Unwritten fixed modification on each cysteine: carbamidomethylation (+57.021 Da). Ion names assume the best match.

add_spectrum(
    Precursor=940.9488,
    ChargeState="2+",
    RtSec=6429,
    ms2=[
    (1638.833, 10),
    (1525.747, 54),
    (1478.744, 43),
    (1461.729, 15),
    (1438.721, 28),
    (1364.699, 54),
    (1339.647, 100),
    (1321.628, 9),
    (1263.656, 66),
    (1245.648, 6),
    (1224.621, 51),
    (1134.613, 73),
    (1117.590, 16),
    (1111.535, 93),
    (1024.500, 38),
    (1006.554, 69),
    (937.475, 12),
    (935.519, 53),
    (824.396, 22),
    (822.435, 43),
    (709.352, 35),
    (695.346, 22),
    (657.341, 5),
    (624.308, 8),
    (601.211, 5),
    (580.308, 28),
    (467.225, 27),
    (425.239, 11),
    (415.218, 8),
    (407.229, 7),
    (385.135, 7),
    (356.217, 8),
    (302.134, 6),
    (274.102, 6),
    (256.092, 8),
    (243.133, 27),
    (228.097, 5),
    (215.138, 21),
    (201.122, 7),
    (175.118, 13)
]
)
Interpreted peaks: 175.118 y1, 467.225 y3, 580.308 y4, 709.352 y5, 822.435 y6, 935.519 y7, 1006.554 y8, 1134.613 y9, 1263.656 y10, 1364.699 y11, 1478.744 y12, 274.102 b3, 1117.590 y9-17, 1245.648 y10-18, 1461.729 y12-17, 256.092 b3-18, 385.135 b4-18, 601.211 b6-17
Possible peptides:
1) DGTENTEQALLEIYER, 0.99
Calculated mass: 1879.8800 Da
Error: +1.6 ppm
Share of listed intensity explained: 51%
Bonds covered: 12 of 15
Neutral mass: 1879.883 Da
Order taken from the database: D1-T3, Y14-E15
Probable second peptide in the scan: EIISVDISSLEAGTQYR, charge 2, m/z 940.99; its peaks: 243.133 b2, 356.217 b3, 624.308 y5, 657.341 b6, 695.346 y6, 937.475 y8, 1024.500 y9, 1111.535 y10, 1224.621 y11, 1339.647 y12, 1438.721 y13, 1525.747 y14, 1638.833 y15

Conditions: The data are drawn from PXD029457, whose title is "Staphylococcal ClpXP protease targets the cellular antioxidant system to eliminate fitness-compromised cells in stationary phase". The sample was prepared from Staphylococcus aureus. Digestion: trypsin. Mass spectrometer: Orbitrap Fusion Lumos.